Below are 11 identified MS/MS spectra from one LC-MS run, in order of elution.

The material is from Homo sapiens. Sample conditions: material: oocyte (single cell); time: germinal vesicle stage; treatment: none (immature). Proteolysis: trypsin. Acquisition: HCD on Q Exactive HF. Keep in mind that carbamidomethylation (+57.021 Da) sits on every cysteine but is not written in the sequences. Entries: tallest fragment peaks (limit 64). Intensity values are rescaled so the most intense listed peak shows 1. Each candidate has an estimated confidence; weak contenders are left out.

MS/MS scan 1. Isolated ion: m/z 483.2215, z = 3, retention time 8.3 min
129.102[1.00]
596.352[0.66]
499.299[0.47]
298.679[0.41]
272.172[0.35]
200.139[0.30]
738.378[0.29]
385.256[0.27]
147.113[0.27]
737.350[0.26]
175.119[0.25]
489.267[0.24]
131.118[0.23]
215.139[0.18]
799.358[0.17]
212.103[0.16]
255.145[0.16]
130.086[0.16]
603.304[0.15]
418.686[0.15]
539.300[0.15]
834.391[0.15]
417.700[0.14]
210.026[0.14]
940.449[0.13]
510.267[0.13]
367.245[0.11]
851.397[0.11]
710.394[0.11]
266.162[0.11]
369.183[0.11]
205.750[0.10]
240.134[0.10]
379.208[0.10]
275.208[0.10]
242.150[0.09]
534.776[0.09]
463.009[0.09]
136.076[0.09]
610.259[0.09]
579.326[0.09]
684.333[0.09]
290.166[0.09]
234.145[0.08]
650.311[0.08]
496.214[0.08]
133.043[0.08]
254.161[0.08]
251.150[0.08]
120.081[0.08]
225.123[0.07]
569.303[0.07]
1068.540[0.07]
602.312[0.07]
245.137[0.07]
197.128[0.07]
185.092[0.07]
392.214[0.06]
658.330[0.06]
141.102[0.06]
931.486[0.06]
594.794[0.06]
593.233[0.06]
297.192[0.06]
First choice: RPISDDDCPSASK
Match probability: 99%
Close rivals: none
Fragment annotation: y_1-18 = 129.102 | y_1 = 147.113 | b_3-18(2+) = 175.119 | y_5 = 489.267 | b_7 = 799.358 | y_1-17 = 130.086 | b_3 = 367.245 | b_6 = 684.333 | y_2 = 234.145 | imm. C(cam) = 133.043 | b_2 = 254.161 | b_5 = 569.303 | y_5(2+) = 245.137 | y_4 = 392.214

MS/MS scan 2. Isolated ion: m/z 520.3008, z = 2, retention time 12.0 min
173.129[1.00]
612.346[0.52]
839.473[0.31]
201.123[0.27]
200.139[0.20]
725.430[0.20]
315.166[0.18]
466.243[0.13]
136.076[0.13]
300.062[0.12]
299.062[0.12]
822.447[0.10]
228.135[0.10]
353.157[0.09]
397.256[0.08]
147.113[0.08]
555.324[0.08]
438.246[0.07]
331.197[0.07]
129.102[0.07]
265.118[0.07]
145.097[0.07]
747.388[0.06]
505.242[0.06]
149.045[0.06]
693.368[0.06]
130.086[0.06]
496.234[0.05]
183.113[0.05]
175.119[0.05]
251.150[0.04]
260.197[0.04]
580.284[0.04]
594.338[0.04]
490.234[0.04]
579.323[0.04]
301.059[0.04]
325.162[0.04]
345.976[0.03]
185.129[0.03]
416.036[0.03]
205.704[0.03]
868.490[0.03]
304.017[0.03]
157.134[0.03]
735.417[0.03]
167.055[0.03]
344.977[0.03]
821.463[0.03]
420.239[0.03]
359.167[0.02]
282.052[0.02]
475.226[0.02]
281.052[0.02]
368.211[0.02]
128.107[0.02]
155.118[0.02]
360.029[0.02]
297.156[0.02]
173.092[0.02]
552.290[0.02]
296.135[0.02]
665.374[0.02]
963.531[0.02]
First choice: SLNLGGTHLK
Match probability: 99%
Close rivals: none
Fragment annotation: a_2 = 173.129 | y_6 = 612.346 | y_8 = 839.473 | b_2 = 201.123 | int. LN-28 = 200.139 | y_7 = 725.430 | b_3 = 315.166 | y_8-17 = 822.447 | int. LN = 228.135 | int. GGTH = 353.157 | y_3 = 397.256 | y_1 = 147.113 | y_5 = 555.324 | y_1-18 = 129.102 | y_1-17 = 130.086 | b_2-18 = 183.113 | int. HL = 251.150 | y_2 = 260.197 | y_6-18 = 594.338 | y_8-18 = 821.463 | y_8(2+) = 420.239 | b_3-18 = 297.156 | int. GTH = 296.135

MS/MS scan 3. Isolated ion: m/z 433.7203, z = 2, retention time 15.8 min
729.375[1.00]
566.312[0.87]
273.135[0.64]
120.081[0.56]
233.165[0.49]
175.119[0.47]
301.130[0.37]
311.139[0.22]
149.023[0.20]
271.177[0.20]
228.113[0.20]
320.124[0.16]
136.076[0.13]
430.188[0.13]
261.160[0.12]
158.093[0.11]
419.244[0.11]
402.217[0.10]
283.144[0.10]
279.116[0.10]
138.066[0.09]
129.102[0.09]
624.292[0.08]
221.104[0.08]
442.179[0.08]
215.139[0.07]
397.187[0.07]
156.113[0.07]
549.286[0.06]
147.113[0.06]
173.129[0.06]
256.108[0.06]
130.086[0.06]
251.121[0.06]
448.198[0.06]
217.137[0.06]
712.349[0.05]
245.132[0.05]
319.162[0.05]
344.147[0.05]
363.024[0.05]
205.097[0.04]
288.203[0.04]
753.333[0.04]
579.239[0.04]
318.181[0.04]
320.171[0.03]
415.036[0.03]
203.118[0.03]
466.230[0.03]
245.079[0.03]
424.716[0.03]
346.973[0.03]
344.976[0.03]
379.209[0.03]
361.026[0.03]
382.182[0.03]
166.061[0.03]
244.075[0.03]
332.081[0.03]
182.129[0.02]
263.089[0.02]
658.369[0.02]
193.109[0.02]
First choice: RM(ox)SGMIR
Match probability: 90%
Close rivals: none
Fragment annotation: y_1 = 175.119 | y_2-17 = 271.177 | b_4-18 = 430.188 | y_1-17 = 158.093 | y_3 = 419.244 | y_3-17 = 402.217 | b_4 = 448.198 | y_2 = 288.203 | b_5 = 579.239 | precursor-18(2+) = 424.716

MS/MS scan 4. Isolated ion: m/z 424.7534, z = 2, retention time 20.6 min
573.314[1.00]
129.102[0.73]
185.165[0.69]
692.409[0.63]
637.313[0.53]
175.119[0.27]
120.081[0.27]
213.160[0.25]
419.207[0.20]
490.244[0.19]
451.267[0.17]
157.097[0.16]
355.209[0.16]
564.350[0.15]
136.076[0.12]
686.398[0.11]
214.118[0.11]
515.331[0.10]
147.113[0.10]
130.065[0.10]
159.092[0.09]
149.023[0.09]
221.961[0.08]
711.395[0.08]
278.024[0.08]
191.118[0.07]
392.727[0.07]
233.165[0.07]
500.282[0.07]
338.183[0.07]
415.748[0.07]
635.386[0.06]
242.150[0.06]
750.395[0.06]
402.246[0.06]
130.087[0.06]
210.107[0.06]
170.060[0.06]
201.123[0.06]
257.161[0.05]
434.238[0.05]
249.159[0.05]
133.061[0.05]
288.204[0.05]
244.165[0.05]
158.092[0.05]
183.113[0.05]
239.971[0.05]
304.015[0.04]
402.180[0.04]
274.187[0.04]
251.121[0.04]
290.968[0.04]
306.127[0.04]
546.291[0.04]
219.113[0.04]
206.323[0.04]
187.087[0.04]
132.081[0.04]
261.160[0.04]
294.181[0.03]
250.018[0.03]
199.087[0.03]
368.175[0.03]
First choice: GVGAIYIR
Match probability: 99%
Close rivals: none
Fragment annotation: a_2 = 129.102 | y_6 = 692.409 | y_1 = 175.119 | y_3 = 451.267 | b_2 = 157.097 | y_4 = 564.350 | imm. Y = 136.076 | b_3 = 214.118 | precursor-18(2+) = 415.748 | y_5 = 635.386 | int. GAI = 242.150 | y_3-17 = 434.238 | y_2 = 288.204 | y_1-17 = 158.092
Probable second peptide in the scan: VLFAPM(ox)R, 2+, precursor 425.24. Ions: b_2 = 213.160 | y_3 = 419.207 | y_4 = 490.244 | y_5 = 637.313 | y_6 = 750.395

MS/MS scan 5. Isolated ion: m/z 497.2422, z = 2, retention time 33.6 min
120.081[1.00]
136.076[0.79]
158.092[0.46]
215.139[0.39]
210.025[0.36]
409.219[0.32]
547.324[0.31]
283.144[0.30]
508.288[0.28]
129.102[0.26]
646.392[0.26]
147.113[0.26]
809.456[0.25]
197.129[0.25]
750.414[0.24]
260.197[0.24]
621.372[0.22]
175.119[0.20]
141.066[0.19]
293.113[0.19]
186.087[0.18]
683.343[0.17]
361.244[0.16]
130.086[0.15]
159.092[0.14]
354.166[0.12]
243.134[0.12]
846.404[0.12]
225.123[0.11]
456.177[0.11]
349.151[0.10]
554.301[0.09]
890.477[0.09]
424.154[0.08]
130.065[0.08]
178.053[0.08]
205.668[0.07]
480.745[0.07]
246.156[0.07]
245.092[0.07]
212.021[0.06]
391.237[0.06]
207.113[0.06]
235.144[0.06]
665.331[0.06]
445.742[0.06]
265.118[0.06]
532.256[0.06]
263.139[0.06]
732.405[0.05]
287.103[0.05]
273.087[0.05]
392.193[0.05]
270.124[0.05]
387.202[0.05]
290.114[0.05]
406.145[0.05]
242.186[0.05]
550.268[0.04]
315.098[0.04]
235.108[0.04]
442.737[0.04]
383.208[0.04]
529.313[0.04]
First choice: FYEYMLK
Match probability: 99%
Close rivals: none
Fragment annotation: imm. F = 120.081 | imm. Y = 136.076 | a_2 = 283.144 | y_1-18 = 129.102 | y_1 = 147.113 | y_2 = 260.197 | y_5 = 683.343 | y_1-17 = 130.086 | y_6 = 846.404 | int. YEY = 456.177 | y_4 = 554.301 | int. EYM = 424.154 | y_3 = 391.237 | y_5-18 = 665.331 | int. EYM-18 = 406.145 | y_2-18 = 242.186
Probable second peptide in the scan: ELELVYAR, 2+, precursor 496.77. Ions: y_1 = 175.119 | b_2 = 243.134 | y_2 = 246.156 | y_3 = 409.219 | y_4 = 508.288 | y_5 = 621.372 | y_6 = 750.414

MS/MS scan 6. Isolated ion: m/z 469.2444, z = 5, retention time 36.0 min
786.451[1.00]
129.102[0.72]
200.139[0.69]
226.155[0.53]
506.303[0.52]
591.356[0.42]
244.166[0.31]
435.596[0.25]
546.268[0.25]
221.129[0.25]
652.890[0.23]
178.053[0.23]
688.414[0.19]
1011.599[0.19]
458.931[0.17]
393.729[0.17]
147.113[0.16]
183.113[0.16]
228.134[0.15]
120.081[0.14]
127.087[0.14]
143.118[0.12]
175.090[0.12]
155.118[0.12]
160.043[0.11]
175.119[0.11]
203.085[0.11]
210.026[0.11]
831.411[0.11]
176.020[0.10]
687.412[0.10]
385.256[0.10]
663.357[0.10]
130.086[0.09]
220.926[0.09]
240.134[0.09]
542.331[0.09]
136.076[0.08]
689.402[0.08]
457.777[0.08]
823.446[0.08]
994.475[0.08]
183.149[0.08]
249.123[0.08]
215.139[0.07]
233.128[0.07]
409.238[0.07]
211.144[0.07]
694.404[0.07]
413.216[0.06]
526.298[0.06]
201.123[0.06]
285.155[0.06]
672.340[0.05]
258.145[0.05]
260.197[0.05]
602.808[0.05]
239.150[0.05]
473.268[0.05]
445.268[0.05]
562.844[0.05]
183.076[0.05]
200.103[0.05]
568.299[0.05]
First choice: AQKPLVGHNMMMDLLHLHEK
Match probability: 90%
Close rivals: none
Fragment annotation: y_1-18 = 129.102 | y_1 = 147.113 | y_5 = 663.357 | y_1-17 = 130.086 | y_3 = 413.216 | y_4 = 526.298 | y_17(3+) = 672.340 | y_2-18 = 258.145 | b_9(2+) = 473.268 | y_7(2+) = 445.268 | b_2-17 = 183.076 | b_2 = 200.103 | y_9(2+) = 568.299

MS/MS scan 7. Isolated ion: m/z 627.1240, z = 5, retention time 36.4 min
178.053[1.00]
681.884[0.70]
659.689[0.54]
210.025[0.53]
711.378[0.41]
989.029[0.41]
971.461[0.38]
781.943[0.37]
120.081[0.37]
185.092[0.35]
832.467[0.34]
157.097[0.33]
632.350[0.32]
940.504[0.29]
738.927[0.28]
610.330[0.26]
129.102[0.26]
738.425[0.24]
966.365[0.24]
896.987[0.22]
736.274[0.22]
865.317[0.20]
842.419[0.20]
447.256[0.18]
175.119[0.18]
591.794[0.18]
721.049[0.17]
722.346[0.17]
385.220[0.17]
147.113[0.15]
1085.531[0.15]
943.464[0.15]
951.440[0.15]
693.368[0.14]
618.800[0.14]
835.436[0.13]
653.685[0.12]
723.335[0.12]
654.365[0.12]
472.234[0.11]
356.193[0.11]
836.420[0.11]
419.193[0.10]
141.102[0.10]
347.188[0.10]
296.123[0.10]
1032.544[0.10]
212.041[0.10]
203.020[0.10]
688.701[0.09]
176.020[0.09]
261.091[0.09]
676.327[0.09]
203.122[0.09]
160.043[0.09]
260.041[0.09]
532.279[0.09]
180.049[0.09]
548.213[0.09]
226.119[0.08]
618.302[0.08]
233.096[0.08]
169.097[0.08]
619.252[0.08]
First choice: DRLPQTMEPSPSETSLVERPQVGSVVHR
Match probability: 99%
Close rivals: none
Fragment annotation: y_12(2+) = 681.884 | y_18(3+) = 659.689 | b_6 = 711.378 | y_18(2+) = 989.029 | b_8 = 971.461 | y_14(2+) = 781.943 | int. PS = 185.092 | y_15(2+) = 832.467 | int. VG = 157.097 | y_11(2+) = 632.350 | y_17(2+) = 940.504 | y_13(2+) 13C = 738.927 | b_5 = 610.330 | int. VG-28 = 129.102 | y_13(2+) = 738.425 | y_16(2+) = 896.987 | b_7 = 842.419 | y_1 = 175.119 | y_20(3+) = 721.049 | b_3 = 385.220 | a_8 = 943.464 | b_6-18 = 693.368 | y_6 = 654.365 | b_6(2+) = 356.193 | b_6-18(2+) = 347.188 | y_19(2+) = 1032.544 | y_19(3+) = 688.701 | int. ME = 261.091 | int. PQ = 226.119 | int. TM = 233.096

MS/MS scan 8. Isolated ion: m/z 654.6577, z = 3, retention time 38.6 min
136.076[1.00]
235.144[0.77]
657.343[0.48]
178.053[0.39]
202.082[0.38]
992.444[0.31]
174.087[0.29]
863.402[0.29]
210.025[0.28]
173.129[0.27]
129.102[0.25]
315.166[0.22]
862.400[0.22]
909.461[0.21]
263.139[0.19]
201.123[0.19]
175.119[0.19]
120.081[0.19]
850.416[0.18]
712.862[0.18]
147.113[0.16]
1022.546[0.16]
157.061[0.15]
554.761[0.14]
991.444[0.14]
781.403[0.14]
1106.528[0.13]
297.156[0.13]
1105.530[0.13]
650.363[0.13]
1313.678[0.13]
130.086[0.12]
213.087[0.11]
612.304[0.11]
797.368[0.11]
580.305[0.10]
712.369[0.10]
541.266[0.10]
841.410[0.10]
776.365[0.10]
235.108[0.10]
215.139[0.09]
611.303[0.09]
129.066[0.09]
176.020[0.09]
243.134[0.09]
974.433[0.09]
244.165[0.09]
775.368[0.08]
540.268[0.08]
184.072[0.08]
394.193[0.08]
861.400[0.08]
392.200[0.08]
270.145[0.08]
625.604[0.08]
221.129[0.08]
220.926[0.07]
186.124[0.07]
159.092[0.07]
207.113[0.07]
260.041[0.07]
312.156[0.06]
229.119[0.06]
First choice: YVEEQPGHLQMGFASIR
Match probability: 99%
Close rivals: none
Fragment annotation: imm. Y = 136.076 | a_2 = 235.144 | y_12(2+) = 657.343 | y_8 = 909.461 | b_2 = 263.139 | y_1 = 175.119 | imm. F = 120.081 | y_15(2+) = 850.416 | y_13-17(2+) = 712.862 | y_9 = 1022.546 | y_7 = 781.403 | y_6 = 650.363 | y_12 = 1313.678 | y_10(2+) = 580.305 | y_13-18(2+) = 712.369 | y_15-18(2+) = 841.410

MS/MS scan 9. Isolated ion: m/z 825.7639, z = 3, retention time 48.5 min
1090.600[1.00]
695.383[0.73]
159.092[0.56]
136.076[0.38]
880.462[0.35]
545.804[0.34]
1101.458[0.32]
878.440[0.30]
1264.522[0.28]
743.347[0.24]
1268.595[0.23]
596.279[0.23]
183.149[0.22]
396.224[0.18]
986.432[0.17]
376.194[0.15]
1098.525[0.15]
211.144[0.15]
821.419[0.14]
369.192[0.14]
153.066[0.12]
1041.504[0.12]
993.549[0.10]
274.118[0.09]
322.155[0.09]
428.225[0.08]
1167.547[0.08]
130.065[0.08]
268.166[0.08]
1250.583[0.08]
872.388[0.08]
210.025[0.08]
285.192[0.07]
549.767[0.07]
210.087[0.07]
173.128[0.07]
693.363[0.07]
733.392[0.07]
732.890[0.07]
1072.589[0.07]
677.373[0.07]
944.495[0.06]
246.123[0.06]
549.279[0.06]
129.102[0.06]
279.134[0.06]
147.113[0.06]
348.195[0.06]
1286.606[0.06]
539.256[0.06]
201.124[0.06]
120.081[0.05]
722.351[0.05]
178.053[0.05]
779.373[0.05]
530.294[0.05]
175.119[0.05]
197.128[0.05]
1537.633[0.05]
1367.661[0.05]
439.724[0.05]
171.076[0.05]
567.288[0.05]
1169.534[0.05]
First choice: VPYGLYQGYGSTVPLGQPGLSGHK
Match probability: 85%
Close rivals: PVYGLYQGYGSTVPLGQPGLSGHK - 10%
Fragment annotation (top candidate): y_11 = 1090.600 | y_7 = 695.383 | imm. Y = 136.076 | y_9 = 880.462 | y_11(2+) = 545.804 | b_8 = 878.440 | b_12-18 = 1268.595 | int. PL-28 = 183.149 | int. PLGQ = 396.224 | b_10 = 1098.525 | int. PL = 211.144 | b_7 = 821.419 | b_9 = 1041.504 | y_10 = 993.549 | y_4 = 428.225 | b_11-18 = 1167.547 | int. PLG = 268.166 | int. TV-28 = 173.128 | b_6 = 693.363 | y_11-18 = 1072.589 | y_7-18 = 677.373 | int. PGLSGH = 549.279 | y_1-18 = 129.102 | y_1 = 147.113 | y_7(2+) = 348.195 | b_12 = 1286.606 | int. TV = 201.124 | int. PYGLYQ = 722.351 | b_5 = 530.294 | b_2 = 197.128 | b_13-18 = 1367.661

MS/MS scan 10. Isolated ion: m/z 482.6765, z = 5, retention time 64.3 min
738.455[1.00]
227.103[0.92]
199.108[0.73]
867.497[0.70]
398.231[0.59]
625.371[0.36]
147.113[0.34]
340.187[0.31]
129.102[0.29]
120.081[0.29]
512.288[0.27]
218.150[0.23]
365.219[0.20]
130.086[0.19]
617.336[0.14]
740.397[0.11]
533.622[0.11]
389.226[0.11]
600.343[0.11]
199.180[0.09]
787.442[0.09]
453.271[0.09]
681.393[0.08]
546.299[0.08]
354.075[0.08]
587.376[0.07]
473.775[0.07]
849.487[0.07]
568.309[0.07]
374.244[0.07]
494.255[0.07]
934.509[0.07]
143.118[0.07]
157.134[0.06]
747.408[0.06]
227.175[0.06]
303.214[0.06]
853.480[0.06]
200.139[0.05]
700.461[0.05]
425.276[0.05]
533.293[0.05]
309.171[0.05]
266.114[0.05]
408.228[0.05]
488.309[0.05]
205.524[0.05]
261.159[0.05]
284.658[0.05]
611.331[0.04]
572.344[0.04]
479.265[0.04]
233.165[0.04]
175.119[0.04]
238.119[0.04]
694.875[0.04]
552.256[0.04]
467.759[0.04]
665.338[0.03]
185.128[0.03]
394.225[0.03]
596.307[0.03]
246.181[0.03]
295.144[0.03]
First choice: LKNPDLIQVGHFLFGLANEKR
Match probability: 90%
Close rivals: none
Fragment annotation: imm. F = 120.081 | y_5 = 617.336 | b_7-17(2+) = 389.226 | y_7 = 787.442 | b_6 = 681.393 | y_4 = 546.299 | b_5 = 568.309 | y_8 = 934.509 | y_2 = 303.214 | y_5(2+) = 309.171 | b_5(2+) = 284.658 | precursor-17(5+) = 479.265 | y_1 = 175.119 | y_12(2+) = 694.875 | y_8(2+) = 467.759 | y_7(2+) = 394.225

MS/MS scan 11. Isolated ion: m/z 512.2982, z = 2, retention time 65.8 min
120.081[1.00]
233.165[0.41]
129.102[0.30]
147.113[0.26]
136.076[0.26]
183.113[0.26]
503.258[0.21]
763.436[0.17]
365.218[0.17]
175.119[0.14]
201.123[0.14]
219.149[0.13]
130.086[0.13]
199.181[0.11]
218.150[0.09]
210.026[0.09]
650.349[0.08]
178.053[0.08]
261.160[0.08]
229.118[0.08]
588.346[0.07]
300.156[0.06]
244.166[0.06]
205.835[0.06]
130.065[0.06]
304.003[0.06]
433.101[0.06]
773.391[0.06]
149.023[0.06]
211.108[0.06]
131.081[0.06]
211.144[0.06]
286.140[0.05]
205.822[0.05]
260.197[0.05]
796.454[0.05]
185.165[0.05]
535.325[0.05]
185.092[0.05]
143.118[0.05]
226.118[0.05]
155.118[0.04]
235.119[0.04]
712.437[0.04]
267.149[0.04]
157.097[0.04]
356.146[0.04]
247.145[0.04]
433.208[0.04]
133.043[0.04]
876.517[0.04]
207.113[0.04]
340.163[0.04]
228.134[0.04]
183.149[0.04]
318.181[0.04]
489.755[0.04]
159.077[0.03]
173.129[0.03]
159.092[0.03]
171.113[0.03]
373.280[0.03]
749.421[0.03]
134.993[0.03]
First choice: FLLDAVFAK
Match probability: 99%
Close rivals: none
Fragment annotation: imm. F = 120.081 | a_2 = 233.165 | y_1-18 = 129.102 | y_1 = 147.113 | y_7 = 763.436 | y_3 = 365.218 | y_2-17 = 201.123 | int. VF-28 = 219.149 | y_1-17 = 130.086 | y_2 = 218.150 | y_6 = 650.349 | b_2 = 261.160 | int. LD = 229.118 | int. LDA = 300.156 | int. DAV = 286.140 | y_5 = 535.325 | int. AV-28 = 143.118 | int. VF = 247.145 | int. DAVF = 433.208 | y_8 = 876.517 | int. AVF = 318.181 | int. AV = 171.113